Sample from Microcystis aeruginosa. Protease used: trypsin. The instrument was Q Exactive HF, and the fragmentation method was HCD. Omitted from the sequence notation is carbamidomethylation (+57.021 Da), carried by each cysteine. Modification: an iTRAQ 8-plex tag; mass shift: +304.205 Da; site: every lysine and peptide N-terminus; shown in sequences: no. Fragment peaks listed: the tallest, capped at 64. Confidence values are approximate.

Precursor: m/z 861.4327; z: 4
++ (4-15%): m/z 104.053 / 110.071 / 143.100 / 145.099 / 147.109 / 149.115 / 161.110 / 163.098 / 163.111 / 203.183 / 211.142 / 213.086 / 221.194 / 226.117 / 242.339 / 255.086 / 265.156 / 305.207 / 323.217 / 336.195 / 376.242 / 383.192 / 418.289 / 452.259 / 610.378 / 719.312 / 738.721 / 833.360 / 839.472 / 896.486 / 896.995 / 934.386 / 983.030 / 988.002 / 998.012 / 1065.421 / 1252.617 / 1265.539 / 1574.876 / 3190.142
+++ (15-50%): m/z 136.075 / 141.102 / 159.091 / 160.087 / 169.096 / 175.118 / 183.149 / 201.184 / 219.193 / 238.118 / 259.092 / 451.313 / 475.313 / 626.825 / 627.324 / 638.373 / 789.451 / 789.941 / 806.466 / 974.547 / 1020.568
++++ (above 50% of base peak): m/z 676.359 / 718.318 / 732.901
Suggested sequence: ALREEGYEVILVNSNPASIM(+15.99)TDPEMADR at M+2 (confidence 50%); else ALREEGYEVILVN(+0.98)SNPASIM(+15.99)TDPEMADR at M+1 (confidence 35%)
The extra dalton could be deamidation or an isotope peak.
Organism: Microcystis aeruginosa
Measured neutral mass: 3441.702 Da (M+2 peak)
Peaks accounted for (best match): imm M 104.05; imm Y 136.08; y1 175.12; b3^2+ 323.22; b1 376.24; b5^2+ 452.26; b8^2+ 626.83; b8^2+ isotope 627.32; b9^2+ 676.36; y6 718.32; b10^2+ 732.90; b11^2+ 789.45; y7 833.36; y8 934.39